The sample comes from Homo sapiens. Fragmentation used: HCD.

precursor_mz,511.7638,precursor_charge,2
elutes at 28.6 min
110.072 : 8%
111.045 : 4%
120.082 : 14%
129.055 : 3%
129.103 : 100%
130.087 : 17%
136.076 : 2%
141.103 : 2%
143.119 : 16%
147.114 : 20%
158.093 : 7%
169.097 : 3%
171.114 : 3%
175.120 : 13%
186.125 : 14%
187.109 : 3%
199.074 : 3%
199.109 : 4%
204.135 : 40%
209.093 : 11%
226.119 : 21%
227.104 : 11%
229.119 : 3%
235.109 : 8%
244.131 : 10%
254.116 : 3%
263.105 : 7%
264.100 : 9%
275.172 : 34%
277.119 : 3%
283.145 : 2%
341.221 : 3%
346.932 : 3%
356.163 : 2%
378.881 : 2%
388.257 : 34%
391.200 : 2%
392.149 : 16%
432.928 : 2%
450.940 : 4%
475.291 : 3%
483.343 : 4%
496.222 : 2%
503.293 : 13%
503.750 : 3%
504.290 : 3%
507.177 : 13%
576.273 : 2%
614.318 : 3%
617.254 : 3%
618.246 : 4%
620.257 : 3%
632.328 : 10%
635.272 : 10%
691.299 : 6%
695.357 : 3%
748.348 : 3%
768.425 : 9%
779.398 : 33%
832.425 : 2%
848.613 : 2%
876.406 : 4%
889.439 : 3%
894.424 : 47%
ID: KDFEDLAGK [secure, 99%]
Backbone bonds with an ion: 7 of 8; Protein match: tRNA (guanine(6)-N(2))-methyltransferase THUMP3 (THUMPD3, Q9BV44); Protein positions: 115-123; Neutral mass: 1021.513 Da
Annotation:
120.082,imm. F
129.103,y1-H2O
130.087,y1-NH3
147.114,y1
186.125,y2-H2O
187.109,y2-NH3
204.135,y2
226.119,b2-H2O
227.104,b2-NH3
229.119,DL internal
235.109,DF-CO internal
244.131,b2
263.105,DF internal
275.172,y3
277.119,FE internal
388.257,y4
391.200,b3
392.149,DFE internal
507.177,DFED internal
614.318,y6-H2O
617.254,b5-H2O
618.246,b5-NH3
632.328,y6
635.272,b5
748.348,b6
779.398,y7
876.406,b8
894.424,y8